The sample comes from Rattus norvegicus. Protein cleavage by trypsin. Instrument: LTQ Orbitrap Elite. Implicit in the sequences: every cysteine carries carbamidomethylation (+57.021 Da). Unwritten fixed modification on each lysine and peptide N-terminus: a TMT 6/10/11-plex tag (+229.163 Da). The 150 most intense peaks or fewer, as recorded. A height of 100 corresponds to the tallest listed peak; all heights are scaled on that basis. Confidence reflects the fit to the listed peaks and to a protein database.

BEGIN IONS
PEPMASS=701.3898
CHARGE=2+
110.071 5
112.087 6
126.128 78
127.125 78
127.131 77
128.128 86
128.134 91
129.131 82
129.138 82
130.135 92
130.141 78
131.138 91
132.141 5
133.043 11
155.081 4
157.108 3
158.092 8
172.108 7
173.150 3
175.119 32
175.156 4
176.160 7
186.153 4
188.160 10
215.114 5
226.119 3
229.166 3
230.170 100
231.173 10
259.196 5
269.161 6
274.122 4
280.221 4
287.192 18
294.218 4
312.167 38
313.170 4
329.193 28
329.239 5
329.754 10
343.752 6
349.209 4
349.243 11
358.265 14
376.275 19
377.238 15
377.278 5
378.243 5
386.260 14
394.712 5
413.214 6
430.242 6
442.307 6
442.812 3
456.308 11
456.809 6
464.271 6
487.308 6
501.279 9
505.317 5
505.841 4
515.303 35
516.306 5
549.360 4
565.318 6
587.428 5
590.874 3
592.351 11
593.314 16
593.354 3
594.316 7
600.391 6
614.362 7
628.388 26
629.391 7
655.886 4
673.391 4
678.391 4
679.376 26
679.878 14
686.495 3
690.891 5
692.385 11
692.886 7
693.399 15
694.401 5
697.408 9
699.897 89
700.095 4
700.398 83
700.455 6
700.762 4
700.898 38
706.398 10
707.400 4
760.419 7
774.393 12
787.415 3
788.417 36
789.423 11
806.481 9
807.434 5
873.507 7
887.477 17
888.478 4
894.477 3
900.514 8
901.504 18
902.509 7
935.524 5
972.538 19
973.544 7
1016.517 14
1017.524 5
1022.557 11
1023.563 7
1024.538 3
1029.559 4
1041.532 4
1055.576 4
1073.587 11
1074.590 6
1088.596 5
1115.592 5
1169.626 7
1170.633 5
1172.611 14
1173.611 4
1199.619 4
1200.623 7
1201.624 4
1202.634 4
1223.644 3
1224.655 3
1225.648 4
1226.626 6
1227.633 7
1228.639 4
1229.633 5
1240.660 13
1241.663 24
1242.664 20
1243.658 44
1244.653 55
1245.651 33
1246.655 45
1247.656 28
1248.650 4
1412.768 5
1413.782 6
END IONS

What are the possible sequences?
GVEICIATPGR
Conf.: confident

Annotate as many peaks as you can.
y1: 175.12
y3: 329.19
y4: 430.24
y5: 501.28
y6: 614.36
y7: 774.39
y8: 887.48
y9: 1016.52
y10: 1115.59
b1: 287.19
b2: 386.26
b3: 515.30
b4: 628.39
b5: 788.42
b6: 901.50
b7: 972.54
b8: 1073.59
y1-18: 157.11
y1-17: 158.09
y2-17: 215.11
y3-17: 312.17
y4-17: 413.21
b8-18: 1055.58
a1: 259.20
a2: 358.27
a3: 487.31
a4: 600.39
a5: 760.42
a6: 873.51
p-18^2+: 692.39
imm(R-17): 112.09
imm(C(cam)): 133.04
tag ion: 230.17
reporter: 126.13
reporter: 127.13
reporter: 127.13
reporter: 128.13
reporter: 128.13
reporter: 129.13
reporter: 129.14
reporter: 130.14
reporter: 130.14
reporter: 131.14
reporter 13C: 132.14
tag ion 13C: 231.17
y3-17 13C: 313.17
b3 13C: 516.31
b4 13C: 629.39
p-18^2+ 13C: 692.89
b5 13C: 789.42
y8 13C: 888.48
b6 13C: 902.51
b7 13C: 973.54
y9 13C: 1017.52
b8 13C: 1074.59

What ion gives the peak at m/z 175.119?
The annotation at m/z 175.119 is y1, which stands for the last residue (R), charge 1+.

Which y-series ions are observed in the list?
y1, y3, y4, y5, y6, y7, y8, y9 and y10.

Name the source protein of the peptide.
RNA helicase (Ddx17, A6HSS3), residues 215 to 225; the same sequence is also encoded elsewhere (other genes: 1).